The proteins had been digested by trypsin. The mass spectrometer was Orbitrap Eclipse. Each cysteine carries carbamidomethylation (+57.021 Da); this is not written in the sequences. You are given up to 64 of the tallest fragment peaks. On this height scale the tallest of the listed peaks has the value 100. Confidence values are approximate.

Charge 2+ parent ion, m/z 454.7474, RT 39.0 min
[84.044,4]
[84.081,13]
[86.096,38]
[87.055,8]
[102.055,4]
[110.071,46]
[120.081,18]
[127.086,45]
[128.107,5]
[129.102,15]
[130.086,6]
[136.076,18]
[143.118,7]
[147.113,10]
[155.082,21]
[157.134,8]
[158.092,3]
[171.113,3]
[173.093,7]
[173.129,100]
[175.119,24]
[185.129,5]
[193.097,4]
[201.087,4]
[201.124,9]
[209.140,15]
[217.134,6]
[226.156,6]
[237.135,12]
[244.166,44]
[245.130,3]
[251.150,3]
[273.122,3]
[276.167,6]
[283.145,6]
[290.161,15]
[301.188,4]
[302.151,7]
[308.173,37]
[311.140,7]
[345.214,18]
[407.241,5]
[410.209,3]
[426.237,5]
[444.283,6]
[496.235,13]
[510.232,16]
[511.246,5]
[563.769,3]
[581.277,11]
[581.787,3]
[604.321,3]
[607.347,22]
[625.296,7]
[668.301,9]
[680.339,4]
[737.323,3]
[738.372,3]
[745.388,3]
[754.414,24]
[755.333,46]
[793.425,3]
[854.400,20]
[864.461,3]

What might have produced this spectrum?
  GPFYVTPK	very high, 99%

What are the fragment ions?
84.081 K-NH3 immonium; 120.081 F immonium; 127.086 a2; 129.102 y1-H2O; 130.086 y1-NH3; 136.076 Y immonium; 147.113 y1; 155.082 b2; 226.156 y2-H2O; 244.166 y2; 302.151 b3; 345.214 y3; 410.209 int. FYV; 426.237 y7^2+; 444.283 y4; 607.347 y5; 754.414 y6
Further peaks fit a co-eluting peptide: SLGLHVSSAGYDR [z=3] - 175.119 y1; 201.124 b2; 510.232 y4; 668.301 y6; 755.333 y7; 854.400 y8